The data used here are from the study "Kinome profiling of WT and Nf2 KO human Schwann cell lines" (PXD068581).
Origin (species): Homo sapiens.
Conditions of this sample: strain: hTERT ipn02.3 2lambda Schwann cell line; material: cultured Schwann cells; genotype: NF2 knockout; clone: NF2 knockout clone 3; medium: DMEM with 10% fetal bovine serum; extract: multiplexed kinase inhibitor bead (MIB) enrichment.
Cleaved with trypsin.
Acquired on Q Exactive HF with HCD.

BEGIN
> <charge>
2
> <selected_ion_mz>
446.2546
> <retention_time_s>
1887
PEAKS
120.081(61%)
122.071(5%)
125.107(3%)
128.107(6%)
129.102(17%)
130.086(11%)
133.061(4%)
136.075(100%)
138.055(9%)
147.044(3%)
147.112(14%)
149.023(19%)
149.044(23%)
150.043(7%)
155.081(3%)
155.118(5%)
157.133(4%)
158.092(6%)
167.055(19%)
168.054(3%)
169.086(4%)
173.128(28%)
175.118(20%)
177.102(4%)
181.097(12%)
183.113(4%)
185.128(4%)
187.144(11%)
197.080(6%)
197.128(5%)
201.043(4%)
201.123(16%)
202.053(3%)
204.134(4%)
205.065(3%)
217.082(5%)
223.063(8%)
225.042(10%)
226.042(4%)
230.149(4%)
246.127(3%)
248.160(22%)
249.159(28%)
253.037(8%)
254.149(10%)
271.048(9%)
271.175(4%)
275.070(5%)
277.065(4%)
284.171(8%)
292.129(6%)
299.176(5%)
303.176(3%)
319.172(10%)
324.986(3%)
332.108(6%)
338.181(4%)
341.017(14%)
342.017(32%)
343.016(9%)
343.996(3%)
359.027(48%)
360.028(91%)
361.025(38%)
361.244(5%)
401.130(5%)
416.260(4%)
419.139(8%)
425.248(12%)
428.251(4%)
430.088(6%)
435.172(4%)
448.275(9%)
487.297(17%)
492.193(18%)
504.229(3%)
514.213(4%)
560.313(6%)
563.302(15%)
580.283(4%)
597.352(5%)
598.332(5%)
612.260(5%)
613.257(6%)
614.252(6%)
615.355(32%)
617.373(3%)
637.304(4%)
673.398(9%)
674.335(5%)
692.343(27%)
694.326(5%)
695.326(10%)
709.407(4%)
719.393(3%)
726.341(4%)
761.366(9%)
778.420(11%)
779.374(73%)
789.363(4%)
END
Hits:
  LYQAIQR, 99%
Modifications: none
Formula: C40H66N12O11
Calculated mass: 890.4974 Da
Precursor mass error: -3.1 ppm
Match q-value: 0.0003
Taxon: Homo sapiens
Measured neutral mass: 890.495 Da
Order not fixed by the main ion series: none
Ions assigned:
136.075 immonium Y
615.355 y5
249.159 a2
175.118 y1
487.297 y4
778.420 y6
158.092 y1-NH3
598.332 y5-NH3
416.260 y3
303.176 y2